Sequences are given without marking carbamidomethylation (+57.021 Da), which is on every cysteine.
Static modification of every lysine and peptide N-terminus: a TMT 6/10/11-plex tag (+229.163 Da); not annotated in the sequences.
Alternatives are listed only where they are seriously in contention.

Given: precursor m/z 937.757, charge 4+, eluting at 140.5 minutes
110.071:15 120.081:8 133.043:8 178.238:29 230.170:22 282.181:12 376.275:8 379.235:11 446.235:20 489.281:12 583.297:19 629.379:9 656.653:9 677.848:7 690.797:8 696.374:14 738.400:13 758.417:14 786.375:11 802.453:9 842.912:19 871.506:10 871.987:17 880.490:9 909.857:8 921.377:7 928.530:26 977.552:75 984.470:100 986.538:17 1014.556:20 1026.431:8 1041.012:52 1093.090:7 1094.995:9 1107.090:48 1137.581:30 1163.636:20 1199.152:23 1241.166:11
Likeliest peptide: ASLQELDLGDNKLGDQGIATLCPALLHPSSR
Probability correct: 99%
Modifications: only the fixed ones
Molecular formula: C156[13C]8H273N43[15N]2O52S
Calculated mass: 3747.0031 Da
Explained intensity: 58%
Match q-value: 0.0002
Precursor neutral mass: 3746.999 Da
Peaks accounted for:
110.071 15 H immonium
120.081 8 none
133.043 8 C(cam) immonium
178.238 29 none
230.170 22 whole tag
282.181 12 internal PAL
376.275 8 none
379.235 11 none
446.235 20 y4
489.281 12 y9 2+
583.297 19 y5
629.379 9 b4
656.653 9 none
677.848 7 none
690.797 8 none
696.374 14 y6
738.400 13 none
758.417 14 b5
786.375 11 none
802.453 9 none
842.912 19 none
871.506 10 b6
871.987 17 b12 2+
880.490 9 y8
909.857 8 none
921.377 7 none
928.530 26 b13 2+
977.552 75 y9
984.470 100 none
986.538 17 b7
1014.556 20 b15 2+
1026.431 8 none
1041.012 52 none
1093.090 7 none
1094.995 9 none
1107.090 48 b17 2+
1137.581 30 y10
1163.636 20 b18 2+
1199.152 23 b19 2+
1241.166 11 b20-NH3 2+

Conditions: Organism: Felis catus. Conditions of this sample: material: kidney medulla. Digestion protease: trypsin. These spectra were measured on Orbitrap Fusion Lumos.